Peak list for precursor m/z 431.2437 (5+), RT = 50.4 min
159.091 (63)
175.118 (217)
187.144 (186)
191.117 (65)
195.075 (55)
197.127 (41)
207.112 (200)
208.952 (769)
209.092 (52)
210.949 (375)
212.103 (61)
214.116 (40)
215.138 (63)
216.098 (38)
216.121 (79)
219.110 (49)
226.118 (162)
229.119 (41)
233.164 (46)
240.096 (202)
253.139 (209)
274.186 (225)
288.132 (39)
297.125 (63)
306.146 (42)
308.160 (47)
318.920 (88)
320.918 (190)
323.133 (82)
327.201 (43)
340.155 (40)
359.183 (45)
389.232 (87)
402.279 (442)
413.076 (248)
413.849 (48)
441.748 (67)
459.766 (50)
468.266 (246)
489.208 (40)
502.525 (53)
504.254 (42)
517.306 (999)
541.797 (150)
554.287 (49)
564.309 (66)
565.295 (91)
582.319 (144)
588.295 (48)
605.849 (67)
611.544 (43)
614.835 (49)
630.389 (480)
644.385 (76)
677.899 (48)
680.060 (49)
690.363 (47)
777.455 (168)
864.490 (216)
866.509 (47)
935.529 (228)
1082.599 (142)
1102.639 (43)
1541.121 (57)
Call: EQIKTLNNKFASFIDKVR picked at isotope +1
Confidence: 80%
Neutral mass: 2151.182 Da (M+1 peak)
Peaks accounted for:
175.118  y1
187.144  TL-CO internal
191.117  FA-CO internal
197.127  TL-H2O internal
215.138  TL internal
219.110  FA internal
229.119  ID internal
240.096  b2-H2O
274.186  y2
288.132  FAS-H2O internal
306.146  FAS internal
389.232  y6++
402.279  y3
468.266  y8++
504.254  NNKF internal
517.306  y4
541.797  y9++
582.319  b5-H2O
605.849  y10++
630.389  y5
777.455  y6
864.490  y7
935.529  y8
1082.599  y9

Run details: Sample: Homo sapiens. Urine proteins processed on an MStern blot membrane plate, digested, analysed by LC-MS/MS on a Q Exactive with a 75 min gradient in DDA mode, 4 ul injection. Experimental condition: material: urine; method: MStern blot, Q Exactive, 75 min gradient, DDA. Protein cleavage by trypsin. Note that fragmentation was by HCD.